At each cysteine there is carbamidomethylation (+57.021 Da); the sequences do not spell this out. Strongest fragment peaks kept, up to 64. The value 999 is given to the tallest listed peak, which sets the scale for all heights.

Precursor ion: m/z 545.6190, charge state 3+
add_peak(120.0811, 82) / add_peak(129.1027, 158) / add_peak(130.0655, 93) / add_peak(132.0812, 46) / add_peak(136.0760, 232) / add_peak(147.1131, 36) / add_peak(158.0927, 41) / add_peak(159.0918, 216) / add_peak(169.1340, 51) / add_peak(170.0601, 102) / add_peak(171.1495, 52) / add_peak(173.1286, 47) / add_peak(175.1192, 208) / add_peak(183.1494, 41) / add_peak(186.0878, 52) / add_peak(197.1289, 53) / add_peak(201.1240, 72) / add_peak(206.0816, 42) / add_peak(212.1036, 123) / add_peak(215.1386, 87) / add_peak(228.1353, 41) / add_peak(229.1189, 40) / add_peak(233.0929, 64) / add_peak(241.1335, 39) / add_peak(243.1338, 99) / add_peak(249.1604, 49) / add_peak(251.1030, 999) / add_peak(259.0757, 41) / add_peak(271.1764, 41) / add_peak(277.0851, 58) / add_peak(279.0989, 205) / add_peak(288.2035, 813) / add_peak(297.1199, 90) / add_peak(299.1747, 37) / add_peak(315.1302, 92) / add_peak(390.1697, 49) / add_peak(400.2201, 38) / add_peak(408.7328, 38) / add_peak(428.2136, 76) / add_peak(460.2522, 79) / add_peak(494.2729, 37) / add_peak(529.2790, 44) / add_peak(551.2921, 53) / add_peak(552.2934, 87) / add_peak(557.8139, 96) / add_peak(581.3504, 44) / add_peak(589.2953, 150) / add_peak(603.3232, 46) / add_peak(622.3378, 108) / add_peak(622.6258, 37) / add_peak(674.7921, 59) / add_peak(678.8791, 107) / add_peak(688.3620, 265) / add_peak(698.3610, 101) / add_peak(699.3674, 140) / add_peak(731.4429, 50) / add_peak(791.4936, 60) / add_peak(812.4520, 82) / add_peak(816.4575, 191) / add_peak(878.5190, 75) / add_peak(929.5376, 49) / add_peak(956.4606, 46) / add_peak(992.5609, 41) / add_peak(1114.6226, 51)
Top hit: DYIEANLKVEGDLR (very strong)
Elemental formula: C71H115N19O25 | Monoisotopic mass: 1633.8312 Da | Explained intensity: 64% | Bond coverage: 10 of 13 | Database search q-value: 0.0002 | Neutral mass: 1633.835 Da | Order not fixed by the main ion series: D1-Y2, A5-N6, G11-D12
Assignments: 251.1030 [a2]; 288.2035 [y2]; 688.3620 [y6]; 136.0760 [immonium Y]; 175.1192 [y1]; 279.0989 [b2]; 816.4575 [y7]; 589.2953 [y5]; 622.3378 [y11^2+]; 678.8791 [y12^2+]; 243.1338 [internal IE]; 557.8139 [y10^2+]; 315.1302 [internal EAN]; 297.1199 [internal EAN-H2O]; 215.1386 [internal IE-CO]; 460.2522 [y4]; 428.2136 [internal IEAN]; 201.1240 [internal VE-CO]; 186.0878 [internal AN]; 1114.6226 [y10]; 929.5376 [y8]; 228.1353 [internal NL]; 158.0927 [y1-NH3]; 271.1764 [y2-NH3]; 229.1189 [internal VE]; 400.2201 [y7-NH3^2+]; 408.7328 [y7^2+]; 299.1747 [internal ANL]
Probable co-eluting peptide: M[Oxidation]EIFGVGYR [z=2] - 277.0851 [b2]; 390.1697 [b3]; 494.2729 [y4]; 551.2921 [y5]; 698.3610 [y6]

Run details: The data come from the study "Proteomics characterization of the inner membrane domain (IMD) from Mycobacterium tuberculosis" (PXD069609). The sample was obtained from Mycobacterium tuberculosis TBR27. Sample conditions: material: inner membrane domain fraction; medium: Middlebrook 7H9 with OADC. The proteins were cleaved with trypsin. Data were collected on Q Exactive.